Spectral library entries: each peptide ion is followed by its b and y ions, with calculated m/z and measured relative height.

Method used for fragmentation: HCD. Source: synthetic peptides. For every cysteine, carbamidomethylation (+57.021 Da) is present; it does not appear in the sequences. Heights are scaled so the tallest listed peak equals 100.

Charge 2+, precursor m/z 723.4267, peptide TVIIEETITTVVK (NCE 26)
(147.113) 9 [y1]
(201.123) 74 [b2]
(246.181) 7 [y2]
(314.207) 58 [b3]
(345.250) 3 [y3]
(427.292) 11 [b4]
(446.297) 8 [y4]
(510.285) 1 [y9++]
(547.345) 14 [y5]
(556.334) 3 [b5]
(566.827) 4 [y10++]
(623.369) 12 [y11++]
(660.429) 11 [y6]
(761.477) 22 [y7]
(890.519) 40 [y8]
(1019.562) 100 [y9]
(1132.646) 72 [y10]
(1245.730) 47 [y11]

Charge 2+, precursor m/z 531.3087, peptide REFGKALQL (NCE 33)
(132.102) 21 [y1]
(260.160) 71 [y2]
(286.151) 16 [b2]
(309.672) 11 [b5++]
(345.190) 51 [b6++]
(373.245) 10 [y3]
(401.732) 77 [b7++]
(433.219) 19 [b3]
(444.282) 18 [y4]
(465.761) 49 [b8++]
(490.241) 58 [b4]
(618.336) 84 [b5]
(689.373) 86 [b6]
(776.466) 1 [y7]
(802.457) 100 [b7]
(930.516) 5 [b8]

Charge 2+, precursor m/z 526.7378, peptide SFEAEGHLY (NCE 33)
(182.081) 18 [y1]
(235.108) 100 [b2]
(295.165) 6 [y2]
(364.150) 23 [b3]
(379.659) 2 [b7++]
(432.224) 26 [y3]
(435.187) 3 [b4]
(483.222) 5 [y8++]
(489.246) 38 [y4]
(618.288) 33 [y5]
(689.325) 77 [y6]
(758.310) 4 [b7]
(818.368) 90 [y7]
(965.436) 3 [y8]

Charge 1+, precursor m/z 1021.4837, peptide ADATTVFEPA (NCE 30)
(187.071) 12 [b2]
(187.108) 100 [y2]
(258.108) 22 [b3]
(316.150) 11 [y3]
(359.156) 20 [b4]
(460.204) 22 [b5]
(559.272) 30 [b6]
(706.341) 18 [b7]
(835.383) 12 [b8]

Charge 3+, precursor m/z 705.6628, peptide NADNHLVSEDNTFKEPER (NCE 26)
(175.119) 58 [y1]
(186.087) 42 [b2]
(301.114) 12 [b3]
(329.680) 12 [y5++]
(401.214) 88 [y3]
(403.214) 19 [y6++]
(415.157) 12 [b4]
(453.738) 19 [y7++]
(510.759) 81 [y8++]
(530.257) 85 [y4]
(548.239) 8 [b10++]
(552.216) 46 [b5]
(568.273) 35 [y9++]
(605.260) 12 [b11++]
(632.794) 12 [y10++]
(655.784) 27 [b12++]
(658.352) 81 [y5]
(665.300) 54 [b6]
(676.310) 85 [y11++]
(725.844) 100 [y12++]
(764.369) 50 [b7]
(782.386) 92 [y13++]
(805.420) 62 [y6]
(850.916) 62 [y14++]
(851.401) 46 [b8]
(857.887) 27 [b15++]
(906.468) 15 [y7]
(907.937) 23 [y15++]
(965.451) 54 [y16++]
(970.935) 12 [b17++]
(980.443) 12 [b9]
(1000.969) 4 [y17++]
(1020.511) 8 [y8]
(1095.470) 31 [b10]
(1135.538) 8 [y9]
(1209.513) 15 [b11]
(1310.561) 12 [b12]
(1351.612) 12 [y11]
(1450.681) 8 [y12]
(1457.629) 12 [b13]

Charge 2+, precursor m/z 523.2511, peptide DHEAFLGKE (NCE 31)
(148.060) 57 [y1]
(253.093) 100 [b2]
(276.155) 25 [y2]
(333.177) 35 [y3]
(382.136) 42 [b3]
(446.261) 14 [y4]
(449.725) 7 [b8++]
(453.173) 39 [b4]
(465.738) 31 [y8++]
(593.329) 14 [y5]
(600.241) 54 [b5]
(664.366) 27 [y6]
(713.325) 32 [b6]
(770.347) 38 [b7]
(793.409) 40 [y7]
(898.442) 5 [b8]